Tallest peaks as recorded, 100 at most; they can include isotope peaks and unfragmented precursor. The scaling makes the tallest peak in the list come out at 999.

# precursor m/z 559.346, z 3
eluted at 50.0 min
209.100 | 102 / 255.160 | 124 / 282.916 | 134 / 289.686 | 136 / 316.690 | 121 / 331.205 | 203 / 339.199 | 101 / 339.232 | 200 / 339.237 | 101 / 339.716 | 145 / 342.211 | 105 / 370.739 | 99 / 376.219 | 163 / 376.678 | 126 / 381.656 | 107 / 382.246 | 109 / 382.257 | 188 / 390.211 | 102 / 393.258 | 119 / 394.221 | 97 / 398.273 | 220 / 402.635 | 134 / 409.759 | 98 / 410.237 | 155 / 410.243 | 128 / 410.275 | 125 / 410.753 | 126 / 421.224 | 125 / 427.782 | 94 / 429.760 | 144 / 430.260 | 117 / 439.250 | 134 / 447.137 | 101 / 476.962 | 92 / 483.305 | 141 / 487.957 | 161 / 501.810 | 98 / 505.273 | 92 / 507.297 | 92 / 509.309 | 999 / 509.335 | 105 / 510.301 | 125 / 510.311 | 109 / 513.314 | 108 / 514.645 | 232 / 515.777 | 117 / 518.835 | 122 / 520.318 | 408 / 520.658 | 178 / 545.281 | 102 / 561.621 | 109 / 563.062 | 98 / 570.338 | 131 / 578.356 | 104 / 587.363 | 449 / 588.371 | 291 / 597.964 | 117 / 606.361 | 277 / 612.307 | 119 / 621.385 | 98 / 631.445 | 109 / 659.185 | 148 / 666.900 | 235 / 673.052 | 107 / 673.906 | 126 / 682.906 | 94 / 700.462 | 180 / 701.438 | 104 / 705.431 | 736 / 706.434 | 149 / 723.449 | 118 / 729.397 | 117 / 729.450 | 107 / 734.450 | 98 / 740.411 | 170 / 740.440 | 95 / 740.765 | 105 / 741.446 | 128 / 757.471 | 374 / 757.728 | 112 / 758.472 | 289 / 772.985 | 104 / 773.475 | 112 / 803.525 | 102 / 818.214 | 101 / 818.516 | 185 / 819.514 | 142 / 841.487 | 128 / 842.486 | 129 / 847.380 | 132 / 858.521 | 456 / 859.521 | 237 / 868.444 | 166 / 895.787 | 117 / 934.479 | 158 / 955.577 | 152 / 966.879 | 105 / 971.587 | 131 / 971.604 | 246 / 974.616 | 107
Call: VPAIQPVLTGLSRIVN-[Amidated]
ID confidence: very strong
Modified residues: amidation on the C-terminus
Monoisotopic mass: 1675.0145 Da
Matched intensity: 41%
Bonds covered: 9 of 15
Organism: Mus musculus
Neutral mass: 1675.016 Da
Identified fragments: 587.363 = y5, 757.471 = y7, 858.521 = y8, 429.760 = y8(2+), 971.604 = y9, 509.309 = b5, 606.361 = b6, 705.431 = b7, 818.516 = b8, 666.900 = b13(2+), 723.449 = b14(2+), 772.985 = b15(2+), 483.305 = y4-NH3, 570.338 = y5-NH3, 342.211 = y6-NH3(2+), 740.440 = y7-NH3, 841.487 = y8-NH3, 410.243 = internal PAIQ, 507.297 = internal PAIQP, 430.260 = y8(2+) 13C, 510.311 = b5 13C, 588.371 = y5 13C, 706.434 = b7 13C, 758.472 = y7 13C, 819.514 = b8 13C, 842.486 = y8-NH3 13C, 859.521 = y8 13C

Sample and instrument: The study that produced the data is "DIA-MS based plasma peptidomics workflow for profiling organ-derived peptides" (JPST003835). Species of origin: Mus musculus. There was no protease digestion in this experiment. The spectra were recorded on timsTOF HT.